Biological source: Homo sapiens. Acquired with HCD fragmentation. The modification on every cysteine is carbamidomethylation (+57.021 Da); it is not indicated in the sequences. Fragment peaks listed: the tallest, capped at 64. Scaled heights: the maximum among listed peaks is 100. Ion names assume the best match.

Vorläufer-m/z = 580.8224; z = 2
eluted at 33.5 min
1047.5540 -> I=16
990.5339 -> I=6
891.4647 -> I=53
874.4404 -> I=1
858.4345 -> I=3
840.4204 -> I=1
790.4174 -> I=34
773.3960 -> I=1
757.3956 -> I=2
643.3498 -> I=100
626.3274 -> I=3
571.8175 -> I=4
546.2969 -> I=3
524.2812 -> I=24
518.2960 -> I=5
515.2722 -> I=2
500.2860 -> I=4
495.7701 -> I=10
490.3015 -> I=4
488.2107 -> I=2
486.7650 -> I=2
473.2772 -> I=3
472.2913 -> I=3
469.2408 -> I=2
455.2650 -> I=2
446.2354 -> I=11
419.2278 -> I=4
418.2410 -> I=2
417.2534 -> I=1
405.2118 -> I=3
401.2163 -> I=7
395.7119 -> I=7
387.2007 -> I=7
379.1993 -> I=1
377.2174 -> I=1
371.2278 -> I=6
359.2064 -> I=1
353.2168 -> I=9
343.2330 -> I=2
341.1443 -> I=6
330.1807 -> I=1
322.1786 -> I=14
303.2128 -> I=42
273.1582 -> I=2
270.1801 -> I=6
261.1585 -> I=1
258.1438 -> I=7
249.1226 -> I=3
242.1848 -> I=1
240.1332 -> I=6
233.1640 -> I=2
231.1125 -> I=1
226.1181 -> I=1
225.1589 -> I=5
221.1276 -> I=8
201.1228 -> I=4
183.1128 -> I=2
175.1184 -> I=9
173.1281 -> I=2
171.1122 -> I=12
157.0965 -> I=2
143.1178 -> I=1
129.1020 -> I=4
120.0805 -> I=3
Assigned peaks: 175.12 (y1); 303.21 (y2); 418.24 (y3); 546.30 (y4); 643.35 (y5); 322.18 (y5^2+); 790.42 (y6); 395.71 (y6^2+); 891.46 (y7); 446.24 (y7^2+); 990.53 (y8); 495.77 (y8^2+); 1047.55 (y9); 524.28 (y9^2+); 171.11 (b2); 270.18 (b3); 371.23 (b4); 518.30 (b5); 858.43 (b8); 401.22 (y3-NH3); 626.33 (y5-NH3); 773.40 (y6-NH3); 387.20 (y6-NH3^2+); 874.44 (y7-NH3); 486.77 (y8-H2O^2+); 515.27 (y9-H2O^2+); 353.22 (b4-H2O); 500.29 (b5-H2O); 840.42 (b8-H2O); 143.12 (a2); 242.18 (a3); 343.23 (a4); 490.30 (a5); 571.82 (precursor-H2O^2+); 129.10 (GV-CO internal); 157.10 (GV internal); 173.13 (VT-CO internal); 183.11 (VT-H2O internal); 201.12 (VT internal); 221.13 (TF-CO internal); 226.12 (PQ internal); 231.11 (TF-H2O internal); 240.13 (GVT-H2O internal); 249.12 (TF internal); 258.14 (GVT internal); 341.14 (PQD internal); 405.21 (GVTF internal); 469.24 (PQDK internal); 488.21 (FPQD internal); 120.08 (immonium F)
Top hit: IGVTFPQDKR - high, 99%
Calculated monoisotopic mass: 1159.6350 Da
Explained intensity: 94%
Bonds covered: 9 of 9
From protein: Trans-1,2-dihydrobenzene-1,2-diol dehydrogenase (DHDH, Q9UQ10)
Species: Homo sapiens
Neutral mass: 1159.630 Da